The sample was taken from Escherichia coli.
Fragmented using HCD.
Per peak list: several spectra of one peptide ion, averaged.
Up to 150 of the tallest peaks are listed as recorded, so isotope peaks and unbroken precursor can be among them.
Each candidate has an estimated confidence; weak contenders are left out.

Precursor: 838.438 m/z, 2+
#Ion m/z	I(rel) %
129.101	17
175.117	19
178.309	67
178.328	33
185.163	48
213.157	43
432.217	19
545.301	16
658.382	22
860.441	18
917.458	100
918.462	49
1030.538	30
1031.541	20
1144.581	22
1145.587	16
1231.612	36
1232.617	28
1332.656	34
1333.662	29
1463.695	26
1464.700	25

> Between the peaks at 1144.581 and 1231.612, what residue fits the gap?
Gap 87.031: serine (S), residue mass 87.032.

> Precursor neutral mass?
Take the m/z, subtract 1.00728, multiply what remains by 2, and you get 1674.861 Da.

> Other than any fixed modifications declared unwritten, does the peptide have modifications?
The answer is no.

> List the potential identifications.
VIMTSNLGSDLIQER
Certainty: confident, 99%

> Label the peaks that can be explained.
917.458 y8
918.462 y8 isotope
185.163 a2
213.157 b2
1231.612 y11
1332.656 y12
1030.538 y9
1333.662 y12 isotope
1232.617 y11 isotope
1463.695 y13
1464.700 y13 isotope
658.382 y5
1144.581 y10
1031.541 y9 isotope
432.217 y3
175.117 y1
860.441 y7
1145.587 y10 isotope
545.301 y4

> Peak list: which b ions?
b2.

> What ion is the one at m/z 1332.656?
Peak m/z 1332.656 -> y12: the last 12 residues (TSNLGSDLIQER), charge 1+.

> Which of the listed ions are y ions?
y1, y3, y4, y5, y7, y8, y9, y10, y11, y12 and y13.